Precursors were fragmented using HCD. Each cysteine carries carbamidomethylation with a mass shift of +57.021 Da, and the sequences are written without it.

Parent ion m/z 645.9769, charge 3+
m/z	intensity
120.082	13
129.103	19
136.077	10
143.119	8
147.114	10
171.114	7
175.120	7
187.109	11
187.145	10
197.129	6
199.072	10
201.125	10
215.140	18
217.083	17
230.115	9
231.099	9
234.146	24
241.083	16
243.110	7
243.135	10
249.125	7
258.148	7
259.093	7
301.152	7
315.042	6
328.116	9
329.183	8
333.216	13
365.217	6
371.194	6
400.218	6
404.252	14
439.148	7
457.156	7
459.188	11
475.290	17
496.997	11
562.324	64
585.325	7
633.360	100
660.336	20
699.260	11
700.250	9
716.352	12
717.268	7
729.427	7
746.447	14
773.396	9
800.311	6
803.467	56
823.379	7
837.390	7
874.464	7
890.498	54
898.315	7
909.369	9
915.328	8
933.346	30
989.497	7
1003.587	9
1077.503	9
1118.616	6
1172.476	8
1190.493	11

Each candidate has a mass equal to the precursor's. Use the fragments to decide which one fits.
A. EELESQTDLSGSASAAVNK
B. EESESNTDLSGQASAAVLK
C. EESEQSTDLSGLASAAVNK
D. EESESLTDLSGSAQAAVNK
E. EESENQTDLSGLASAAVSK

E.

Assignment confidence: 0.99
Fragment assignments: y1 147.114 | y2 234.146 | y3 333.216 | y4 404.252 | y5 475.290 | y6 562.324 | y7 633.360 | y8 746.447 | y9 803.467 | y10 890.498 | y11 1003.587 | y12 1118.616 | b2 259.093 | b6 717.268 | b8 933.346 | b11 1190.493 | y1-H2O 129.103 | y8-NH3 729.427 | y8-NH3 2+ 365.217 | b2-H2O 241.083 | b3-H2O 328.116 | b4-H2O 457.156 | b6-H2O 699.260 | b6-NH3 700.250 | b7-H2O 800.311 | b8-H2O 915.328 | b11-H2O 1172.476 | a2 231.099 | internal GL-CO 143.119 | internal GL 171.114 | internal VS 187.109 | internal ES-H2O 199.072 | internal LS 201.125 | internal ES 217.083 | internal QT 230.115 | internal NQ 243.110 | internal LSG 258.148 | internal ASAA 301.152 | internal SGLA 329.183 | internal SENQ 459.188